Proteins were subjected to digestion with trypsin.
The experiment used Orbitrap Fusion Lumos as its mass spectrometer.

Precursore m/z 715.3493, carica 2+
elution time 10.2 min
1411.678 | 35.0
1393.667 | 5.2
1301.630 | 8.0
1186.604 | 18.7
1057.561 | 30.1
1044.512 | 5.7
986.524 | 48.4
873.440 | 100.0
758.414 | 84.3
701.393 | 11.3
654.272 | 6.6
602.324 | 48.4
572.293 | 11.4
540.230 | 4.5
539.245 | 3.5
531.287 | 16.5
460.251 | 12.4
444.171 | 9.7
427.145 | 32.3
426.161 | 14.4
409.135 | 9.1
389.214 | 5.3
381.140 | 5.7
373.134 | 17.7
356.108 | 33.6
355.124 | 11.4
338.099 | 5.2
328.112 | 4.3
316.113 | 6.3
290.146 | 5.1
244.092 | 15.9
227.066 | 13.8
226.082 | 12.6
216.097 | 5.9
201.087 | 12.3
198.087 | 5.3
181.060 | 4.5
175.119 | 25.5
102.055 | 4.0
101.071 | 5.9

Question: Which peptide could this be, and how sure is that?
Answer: QDEALDGVAAAVDR
Confidence: 99%

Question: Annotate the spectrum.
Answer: y1 = 175.119 | y2 = 290.146 | y3 = 389.214 | y4 = 460.251 | y5 = 531.287 | y6 = 602.324 | y7 = 701.393 | y8 = 758.414 | y9 = 873.440 | y10 = 986.524 | y11 = 1057.561 | y12 = 1186.604 | y13 = 1301.630 | b2 = 244.092 | b3 = 373.134 | b4 = 444.171 | b2-H2O = 226.082 | b2-NH3 = 227.066 | b3-H2O = 355.124 | b3-NH3 = 356.108 | b4-H2O = 426.161 | b4-NH3 = 427.145 | b5-H2O = 539.245 | b5-NH3 = 540.230 | b6-H2O = 654.272 | a1 = 101.071 | a2 = 216.097 | int EA = 201.087 | int DEA = 316.113 | imm(E) = 102.055

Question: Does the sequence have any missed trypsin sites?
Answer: No.

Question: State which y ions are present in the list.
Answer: y1, y2, y3, y4, y5, y6, y7, y8, y9, y10, y11, y12 and y13.